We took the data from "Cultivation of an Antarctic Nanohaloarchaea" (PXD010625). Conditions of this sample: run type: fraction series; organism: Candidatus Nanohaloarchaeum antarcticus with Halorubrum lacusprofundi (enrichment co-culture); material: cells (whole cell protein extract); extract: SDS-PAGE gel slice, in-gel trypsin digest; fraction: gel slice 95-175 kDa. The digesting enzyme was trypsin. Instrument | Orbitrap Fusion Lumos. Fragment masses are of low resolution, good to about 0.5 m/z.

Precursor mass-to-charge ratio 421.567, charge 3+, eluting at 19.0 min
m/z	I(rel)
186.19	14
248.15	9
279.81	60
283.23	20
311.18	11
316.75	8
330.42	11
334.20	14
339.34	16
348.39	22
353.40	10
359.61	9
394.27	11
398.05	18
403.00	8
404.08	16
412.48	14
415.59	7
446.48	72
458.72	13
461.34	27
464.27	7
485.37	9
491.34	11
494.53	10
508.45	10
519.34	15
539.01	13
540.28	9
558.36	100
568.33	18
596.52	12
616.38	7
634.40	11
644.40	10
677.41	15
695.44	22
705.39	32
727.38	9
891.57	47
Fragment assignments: y2 at 248.15 | y6++ at 279.81 | y7-H2O++ or b11+++ at 339.34 | y7++ at 348.39 | b7++ at 353.40 | y11+++ at 359.61 | y8++ or y12+++ at 398.05 | p-H2O+++ at 415.59 | y9++ at 446.48 | b10++ at 458.72 | y5 at 461.34 | b11++ at 508.45 | y11++ at 539.01 | y6 at 558.36 | b6 at 568.33 | y12++ at 596.52 | y7-H2O or a7 at 677.41 | y7 at 695.44 | b7 at 705.39 | y9 at 891.57
Interpretation: ADGKPVHPGGVTK [firm, 99%]
Modifications: none
Elemental formula: C55H91N17O17
Matched intensity: 70%
Cleavages seen: 8 of 12
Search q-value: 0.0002
Neutral mass: 1261.679 Da